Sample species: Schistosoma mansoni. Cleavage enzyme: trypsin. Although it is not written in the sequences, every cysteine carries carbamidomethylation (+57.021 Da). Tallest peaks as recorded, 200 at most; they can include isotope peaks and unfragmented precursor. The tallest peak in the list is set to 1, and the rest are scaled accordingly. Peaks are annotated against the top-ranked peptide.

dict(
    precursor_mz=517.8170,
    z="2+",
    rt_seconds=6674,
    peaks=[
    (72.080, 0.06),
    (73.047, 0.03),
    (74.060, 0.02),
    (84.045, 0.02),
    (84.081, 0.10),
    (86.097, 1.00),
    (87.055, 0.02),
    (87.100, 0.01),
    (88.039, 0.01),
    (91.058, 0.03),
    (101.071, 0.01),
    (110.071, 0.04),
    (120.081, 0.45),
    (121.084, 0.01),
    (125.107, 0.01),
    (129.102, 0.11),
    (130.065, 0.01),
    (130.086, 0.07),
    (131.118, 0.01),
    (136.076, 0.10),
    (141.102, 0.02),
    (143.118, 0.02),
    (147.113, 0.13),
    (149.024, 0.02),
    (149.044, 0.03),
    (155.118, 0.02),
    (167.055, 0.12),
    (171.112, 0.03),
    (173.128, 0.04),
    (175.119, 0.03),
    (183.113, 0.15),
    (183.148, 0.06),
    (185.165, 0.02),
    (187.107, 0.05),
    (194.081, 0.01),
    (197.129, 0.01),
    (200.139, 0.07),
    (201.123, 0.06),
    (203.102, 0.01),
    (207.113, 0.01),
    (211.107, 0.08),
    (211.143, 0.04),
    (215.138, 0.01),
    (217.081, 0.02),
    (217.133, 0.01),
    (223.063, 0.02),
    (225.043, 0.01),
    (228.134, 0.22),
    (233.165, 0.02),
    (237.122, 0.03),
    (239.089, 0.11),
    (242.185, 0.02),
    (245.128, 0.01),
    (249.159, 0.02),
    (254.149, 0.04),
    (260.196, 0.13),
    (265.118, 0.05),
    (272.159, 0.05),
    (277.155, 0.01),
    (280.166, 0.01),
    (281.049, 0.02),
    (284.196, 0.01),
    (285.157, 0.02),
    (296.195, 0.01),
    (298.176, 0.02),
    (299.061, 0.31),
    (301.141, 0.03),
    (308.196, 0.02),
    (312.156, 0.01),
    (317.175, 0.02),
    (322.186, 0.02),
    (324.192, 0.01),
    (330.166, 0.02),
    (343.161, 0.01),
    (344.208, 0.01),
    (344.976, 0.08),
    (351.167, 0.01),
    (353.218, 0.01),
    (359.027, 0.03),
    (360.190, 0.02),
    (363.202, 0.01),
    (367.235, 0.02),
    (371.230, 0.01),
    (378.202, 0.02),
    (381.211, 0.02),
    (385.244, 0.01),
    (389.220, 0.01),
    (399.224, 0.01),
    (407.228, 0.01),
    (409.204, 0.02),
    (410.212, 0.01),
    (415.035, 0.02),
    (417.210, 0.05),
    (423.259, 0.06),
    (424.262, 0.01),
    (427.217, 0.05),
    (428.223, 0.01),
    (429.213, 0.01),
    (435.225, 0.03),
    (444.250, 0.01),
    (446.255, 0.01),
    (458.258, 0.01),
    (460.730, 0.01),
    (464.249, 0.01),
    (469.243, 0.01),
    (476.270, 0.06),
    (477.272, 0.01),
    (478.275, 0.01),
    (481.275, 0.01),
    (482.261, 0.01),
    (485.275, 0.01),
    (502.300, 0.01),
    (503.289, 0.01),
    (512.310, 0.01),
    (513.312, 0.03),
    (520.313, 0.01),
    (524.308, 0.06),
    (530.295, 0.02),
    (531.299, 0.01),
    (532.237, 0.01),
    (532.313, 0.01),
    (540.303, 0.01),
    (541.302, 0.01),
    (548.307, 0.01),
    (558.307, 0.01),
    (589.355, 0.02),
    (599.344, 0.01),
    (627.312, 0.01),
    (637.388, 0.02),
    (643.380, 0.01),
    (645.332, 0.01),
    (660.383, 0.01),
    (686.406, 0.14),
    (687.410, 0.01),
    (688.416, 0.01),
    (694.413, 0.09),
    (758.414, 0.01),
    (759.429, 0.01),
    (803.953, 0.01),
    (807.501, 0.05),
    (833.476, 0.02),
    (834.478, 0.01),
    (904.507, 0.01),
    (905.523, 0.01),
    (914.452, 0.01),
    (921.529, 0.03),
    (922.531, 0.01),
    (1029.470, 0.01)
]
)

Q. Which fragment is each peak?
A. y1 at 147.11, y2 at 260.20, y3 at 423.26, y4 at 524.31, y5 at 637.39, y6 at 694.41, y7 at 807.50, b2 at 228.13, y1-H2O at 129.10, y1-NH3 at 130.09, y2-H2O at 242.19, y8-NH3 at 904.51, b2-NH3 at 211.11, b3-NH3 at 324.19, b4-NH3 at 381.21, b7-NH3 at 758.41, a2 at 200.14, internal LG-CO at 143.12, internal LG at 171.11, internal LT-H2O at 197.13, internal LT at 215.14, internal TY-CO at 237.12, internal YL-CO at 249.16, internal GLT-H2O at 254.15, internal TY at 265.12, internal GLT at 272.16, internal YL at 277.16, internal LGL at 284.20, internal NLG at 285.16, internal LTY-H2O at 360.19, internal LTY at 378.20, internal LGLT at 385.24, internal GLTY at 435.23, imm T at 74.06, imm K-NH3 at 84.08, imm L/I at 86.10, imm N at 87.06, imm Y at 136.08, imm L/I isotope at 87.10, y3 isotope at 424.26

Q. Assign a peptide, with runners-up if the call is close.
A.
1) LNLGLTYLK (confidence 99%)